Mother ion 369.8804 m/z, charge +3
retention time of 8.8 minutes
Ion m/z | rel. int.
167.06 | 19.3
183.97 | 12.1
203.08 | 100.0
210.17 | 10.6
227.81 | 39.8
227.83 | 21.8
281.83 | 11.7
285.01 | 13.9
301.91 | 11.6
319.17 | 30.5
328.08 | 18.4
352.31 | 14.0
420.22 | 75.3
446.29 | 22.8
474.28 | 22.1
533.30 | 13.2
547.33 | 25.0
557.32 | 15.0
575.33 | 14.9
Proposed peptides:
* RVFATITGSR, probability 90%
Modifications: none; Theoretical neutral mass: 1106.6196 Da; Mass error: -0.2 ppm; Cleavages seen: 4 of 9; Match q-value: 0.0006; Order not fixed by the main ion series: R1-A4, G8-R10
Fragment annotation: {"y3": 319.17, "y4": 420.22, "a4": 446.29, "b4": 474.28, "y5": 533.30, "b5-H2O": 557.32, "b5": 575.33}

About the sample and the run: Digestion: trypsin. These spectra were measured on Orbitrap Exploris 240.